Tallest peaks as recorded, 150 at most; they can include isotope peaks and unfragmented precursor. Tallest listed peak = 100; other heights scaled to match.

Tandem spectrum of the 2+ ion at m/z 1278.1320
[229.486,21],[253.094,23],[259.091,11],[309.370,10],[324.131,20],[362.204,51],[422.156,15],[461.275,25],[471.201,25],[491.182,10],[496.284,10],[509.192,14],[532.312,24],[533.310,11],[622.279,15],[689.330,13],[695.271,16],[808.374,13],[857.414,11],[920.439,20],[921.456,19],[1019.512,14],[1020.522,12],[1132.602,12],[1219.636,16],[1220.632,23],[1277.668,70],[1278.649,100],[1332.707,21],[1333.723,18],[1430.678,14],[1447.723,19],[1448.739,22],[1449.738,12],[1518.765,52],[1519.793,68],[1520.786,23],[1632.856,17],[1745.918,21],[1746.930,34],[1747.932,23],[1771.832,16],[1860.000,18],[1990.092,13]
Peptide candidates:
1. DHAFLTVNNIFTEEMIQEYIK (prob. 90%)
Modified residues: none | Share of listed intensity explained: 12% | Bonds covered: 6 of 20 | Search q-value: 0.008 | Neutral mass: 2554.249 Da
Peak labels:
253.094 b2
324.131 b3
471.201 b4
1220.632 y20++
1430.678 y11
1771.832 y14

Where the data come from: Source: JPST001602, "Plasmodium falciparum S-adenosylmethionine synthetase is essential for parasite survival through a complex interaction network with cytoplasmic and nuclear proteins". Experimental condition: organism: Plasmodium falciparum; strain: NF54; extract: streptavidin pull-down of biotinylated proteins; method: nanoLC-MS/MS Orbitrap Exploris 480 DDA positive mode. Proteins were proteolysed with trypsin. MS/MS fragmentation: HCD.